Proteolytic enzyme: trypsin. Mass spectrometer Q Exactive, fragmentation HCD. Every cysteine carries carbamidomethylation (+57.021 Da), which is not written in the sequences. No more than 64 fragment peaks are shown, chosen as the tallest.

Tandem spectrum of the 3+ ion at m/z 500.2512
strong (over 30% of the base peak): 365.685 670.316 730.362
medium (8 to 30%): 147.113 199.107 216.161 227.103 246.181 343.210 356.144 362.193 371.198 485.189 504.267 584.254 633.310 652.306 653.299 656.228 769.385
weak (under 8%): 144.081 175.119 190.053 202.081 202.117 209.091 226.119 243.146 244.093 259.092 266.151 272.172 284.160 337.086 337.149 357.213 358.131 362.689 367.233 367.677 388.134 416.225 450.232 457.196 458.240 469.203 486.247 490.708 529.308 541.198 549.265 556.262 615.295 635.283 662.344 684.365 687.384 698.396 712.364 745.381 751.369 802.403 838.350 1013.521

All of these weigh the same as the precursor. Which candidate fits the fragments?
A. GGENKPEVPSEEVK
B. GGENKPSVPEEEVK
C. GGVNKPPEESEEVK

Result: B, GGENKPSVPEEEVK. In terms of matched b and y ions, the counts are 6 for A, 10 for B and 3 for C.

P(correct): 99%
Fragment annotation: [(147.113, "y1"), (209.091, "internal-PE-H2O"), (227.103, "internal-PE"), (243.146, "internal-NK"), (244.093, "b3"), (246.181, "y2"), (259.092, "internal-EE"), (266.151, "internal-PSV-H2O"), (284.160, "internal-PSV"), (356.144, "internal-PEE"), (357.213, "y3-H2O"), (365.685, "y6++"), (388.134, "internal-EEE"), (469.203, "b5-NH3"), (485.189, "internal-PEEE"), (504.267, "y4"), (584.254, "internal-PEEEV"), (615.295, "y5-H2O"), (633.310, "y5"), (652.306, "b7-H2O"), (670.316, "b7"), (730.362, "y6"), (751.369, "b8-H2O"), (769.385, "b8"), (1013.521, "y9")]
Likely co-fragmented peptide: TPDSALPGSR, charge 2, m/z 500.76; its peaks: y1 175.119, b2 199.107, y4 416.225, y5 529.308, y7 687.384, y8 802.403